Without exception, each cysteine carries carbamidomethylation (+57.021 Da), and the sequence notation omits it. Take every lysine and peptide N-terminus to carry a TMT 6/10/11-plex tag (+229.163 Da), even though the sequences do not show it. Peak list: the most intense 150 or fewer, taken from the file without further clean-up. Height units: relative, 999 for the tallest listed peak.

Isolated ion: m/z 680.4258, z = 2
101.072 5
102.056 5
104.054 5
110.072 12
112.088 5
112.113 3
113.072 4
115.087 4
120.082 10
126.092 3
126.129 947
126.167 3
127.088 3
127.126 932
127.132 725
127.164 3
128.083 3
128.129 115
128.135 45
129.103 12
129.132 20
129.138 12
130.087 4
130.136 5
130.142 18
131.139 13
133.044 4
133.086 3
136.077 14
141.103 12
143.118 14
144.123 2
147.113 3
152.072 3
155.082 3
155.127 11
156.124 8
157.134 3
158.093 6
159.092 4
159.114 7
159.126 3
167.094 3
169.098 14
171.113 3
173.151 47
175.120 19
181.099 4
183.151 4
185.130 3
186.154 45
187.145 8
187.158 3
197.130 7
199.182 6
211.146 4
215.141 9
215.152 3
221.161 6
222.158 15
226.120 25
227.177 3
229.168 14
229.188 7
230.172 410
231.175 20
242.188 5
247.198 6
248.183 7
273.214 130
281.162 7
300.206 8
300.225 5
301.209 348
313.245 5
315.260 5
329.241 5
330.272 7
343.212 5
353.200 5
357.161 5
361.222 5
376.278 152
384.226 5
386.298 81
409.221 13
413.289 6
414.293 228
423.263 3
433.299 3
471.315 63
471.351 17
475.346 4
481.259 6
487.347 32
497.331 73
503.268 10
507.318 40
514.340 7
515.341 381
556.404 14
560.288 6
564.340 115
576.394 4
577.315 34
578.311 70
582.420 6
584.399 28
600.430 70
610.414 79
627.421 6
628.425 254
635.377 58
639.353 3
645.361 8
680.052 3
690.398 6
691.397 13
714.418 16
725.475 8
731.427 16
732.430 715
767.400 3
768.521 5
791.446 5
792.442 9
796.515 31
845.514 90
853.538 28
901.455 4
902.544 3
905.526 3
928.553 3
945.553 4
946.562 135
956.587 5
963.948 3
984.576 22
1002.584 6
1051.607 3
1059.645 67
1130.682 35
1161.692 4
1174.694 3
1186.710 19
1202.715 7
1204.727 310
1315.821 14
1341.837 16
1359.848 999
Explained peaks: 376.278: y1, 507.318: y2, 564.340: y3, 635.377: y4, 732.430: y5, 845.514: y6, 423.263: y6^2+, 946.562: y7, 1059.645: y8, 301.209: b1, 414.293: b2, 515.341: b3, 628.425: b4, 725.475: b5, 796.515: b6, 853.538: b7, 984.576: b8, 928.553: y7-18, 497.331: b3-18, 610.414: b4-18, 273.214: a1, 386.298: a2, 487.347: a3, 600.430: a4, 768.521: a6, 956.587: a8, 1359.848: precursor, 141.103: internal-PA-28, 169.098: internal-PA, 183.151: internal-LP-28, 187.145: internal-IT-28, 197.130: internal-IT-18, 211.146: internal-LP, 215.141: internal-IT, 226.120: internal-PAG, 357.161: internal-PAGM, 104.054: immonium M, 230.172: tag ion, 126.129: reporter ion, 127.126: reporter ion, 127.132: reporter ion, 128.129: reporter ion, 128.135: reporter ion, 129.132: reporter ion, 129.138: reporter ion, 130.136: reporter ion, 130.142: reporter ion, 131.139: reporter ion, 231.175: tag ion iso1
Peptide call: AITLPAGMK
Confidence: 99%
PTMs: only the fixed ones; Calculated mass: 1358.8361 Da; Precursor mass error: +0.7 ppm; Explained intensity: 86%; Bonds covered: 8 of 8; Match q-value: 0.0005; Organism: Cupriavidus necator; Residues whose order the peaks leave open: none

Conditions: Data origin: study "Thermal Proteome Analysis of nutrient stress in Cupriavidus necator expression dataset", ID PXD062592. Sample source (organism): Cupriavidus necator H16. The study examines how Cupriavidus necator H16 responds to nitrogen limitation, which induces PHA bioplastic production. Cells were grown 48 h in minimal gluconate medium with full or limited ammonium. They were compared by expression proteomics and by TMT-labelled thermal proteome profiling of intact cells across a heat gradient. The sample: strain: H16; material: cells. The digestion used trypsin. Which instrument? Q Exactive. Where isotope peaks gave a fragment's charge, it was converted to its singly charged m/z.